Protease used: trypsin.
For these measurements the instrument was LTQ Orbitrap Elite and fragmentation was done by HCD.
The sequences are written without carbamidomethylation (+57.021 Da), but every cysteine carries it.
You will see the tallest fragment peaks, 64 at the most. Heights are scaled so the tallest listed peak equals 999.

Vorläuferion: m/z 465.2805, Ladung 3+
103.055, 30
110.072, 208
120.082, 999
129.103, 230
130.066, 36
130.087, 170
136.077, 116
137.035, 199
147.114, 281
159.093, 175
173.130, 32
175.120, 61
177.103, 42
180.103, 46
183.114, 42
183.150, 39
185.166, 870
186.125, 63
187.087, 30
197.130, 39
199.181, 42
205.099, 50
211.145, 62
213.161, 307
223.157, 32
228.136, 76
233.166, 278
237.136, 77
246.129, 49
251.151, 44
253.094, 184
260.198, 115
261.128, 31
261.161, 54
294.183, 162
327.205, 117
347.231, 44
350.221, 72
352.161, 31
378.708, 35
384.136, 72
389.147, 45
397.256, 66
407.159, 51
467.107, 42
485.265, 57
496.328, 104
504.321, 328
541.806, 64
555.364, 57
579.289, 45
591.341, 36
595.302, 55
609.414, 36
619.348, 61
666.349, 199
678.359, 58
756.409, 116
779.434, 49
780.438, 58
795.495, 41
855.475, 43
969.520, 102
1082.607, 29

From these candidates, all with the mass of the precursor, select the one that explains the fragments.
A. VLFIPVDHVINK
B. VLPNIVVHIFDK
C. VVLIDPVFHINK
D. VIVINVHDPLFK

D

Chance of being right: 99%
Annotation: 120.08 is Imm-F, 185.17 is a2, 504.32 is y4, 213.16 is b2, 147.11 is y1, 233.17 is internal-LF-CO, 129.10 is y1-H2O, 110.07 is Imm-H, 253.09 is internal-HD, 130.09 is y1-NH3, 294.18 is y2, 327.21 is internal-VIN, 756.41 is y6, 969.52 is y8, 237.14 is internal-VH, 228.14 is internal-IN, 541.81 is y9++, 211.15 is internal-PL, 619.35 is y5, 485.27 is y8++, 261.16 is internal-LF, 855.48 is y7, 183.15 is internal-PL-CO, 591.34 is y10++, 378.71 is y6++, 352.16 is internal-VHD, 1082.61 is y9